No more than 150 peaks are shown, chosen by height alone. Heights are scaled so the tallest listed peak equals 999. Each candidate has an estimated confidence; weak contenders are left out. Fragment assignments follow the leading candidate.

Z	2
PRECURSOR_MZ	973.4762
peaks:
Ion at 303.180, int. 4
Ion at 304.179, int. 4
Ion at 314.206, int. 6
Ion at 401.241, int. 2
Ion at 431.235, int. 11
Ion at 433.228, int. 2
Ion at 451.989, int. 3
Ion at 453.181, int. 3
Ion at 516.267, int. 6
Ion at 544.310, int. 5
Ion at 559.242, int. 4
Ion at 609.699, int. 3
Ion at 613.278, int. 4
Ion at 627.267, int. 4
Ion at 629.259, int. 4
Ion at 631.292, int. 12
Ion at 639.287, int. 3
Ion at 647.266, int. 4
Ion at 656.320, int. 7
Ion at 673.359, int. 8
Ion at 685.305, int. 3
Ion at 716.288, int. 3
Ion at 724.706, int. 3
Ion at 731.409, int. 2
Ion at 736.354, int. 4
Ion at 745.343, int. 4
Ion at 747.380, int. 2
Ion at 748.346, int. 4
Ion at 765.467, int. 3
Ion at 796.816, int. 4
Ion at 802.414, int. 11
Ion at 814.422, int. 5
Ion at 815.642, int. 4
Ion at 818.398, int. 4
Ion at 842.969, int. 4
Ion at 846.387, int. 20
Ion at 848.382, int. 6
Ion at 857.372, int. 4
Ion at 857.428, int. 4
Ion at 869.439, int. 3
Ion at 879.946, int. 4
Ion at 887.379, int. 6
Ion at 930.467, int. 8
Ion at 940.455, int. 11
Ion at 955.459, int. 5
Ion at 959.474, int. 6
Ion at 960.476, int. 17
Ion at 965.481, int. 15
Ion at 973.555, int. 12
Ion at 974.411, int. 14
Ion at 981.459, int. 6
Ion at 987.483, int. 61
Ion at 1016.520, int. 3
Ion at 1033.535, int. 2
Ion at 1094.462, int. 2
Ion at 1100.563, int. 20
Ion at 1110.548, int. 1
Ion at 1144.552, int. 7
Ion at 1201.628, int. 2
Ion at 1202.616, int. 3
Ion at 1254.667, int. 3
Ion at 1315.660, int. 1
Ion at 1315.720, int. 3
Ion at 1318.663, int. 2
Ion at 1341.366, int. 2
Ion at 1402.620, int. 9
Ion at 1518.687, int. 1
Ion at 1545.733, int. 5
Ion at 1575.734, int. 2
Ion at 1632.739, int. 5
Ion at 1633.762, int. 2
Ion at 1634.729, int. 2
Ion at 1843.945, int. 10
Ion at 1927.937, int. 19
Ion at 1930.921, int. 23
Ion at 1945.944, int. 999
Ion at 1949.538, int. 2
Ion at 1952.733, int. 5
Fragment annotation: 303.180 y2, 314.206 b2, 401.241 b3, 431.235 y3, 516.267 b4, 613.278 b5-H2O, 631.292 b5, 673.359 y5, 745.343 b6, 802.414 y6, 846.387 b7, 930.467 y7, 959.474 b8, 987.483 y8, 1100.563 y9, 1144.552 b10, 1201.628 y10, 1315.660 y11, 1402.620 b12, 1632.739 y14, 1945.944 precursor
ID: K(+72.02)LSDDNTIGQEEIQQR 0.40 or none of these 0.60
Neutral mass: 1944.938 Da

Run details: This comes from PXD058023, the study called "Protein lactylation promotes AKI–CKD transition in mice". The sample is from Mus musculus. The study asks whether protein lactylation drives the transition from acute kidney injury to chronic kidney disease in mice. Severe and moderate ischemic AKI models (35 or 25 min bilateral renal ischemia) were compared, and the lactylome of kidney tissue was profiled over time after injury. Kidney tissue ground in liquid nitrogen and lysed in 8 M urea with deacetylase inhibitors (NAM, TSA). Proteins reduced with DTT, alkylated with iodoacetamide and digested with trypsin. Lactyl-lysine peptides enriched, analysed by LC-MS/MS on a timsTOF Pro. Experimental condition: material: kidney. Protein digestion was performed with trypsin. Source instrument: timsTOF Pro. The peak lists were processed by MaxQuant, which moves fragments of known charge to their 1+ m/z.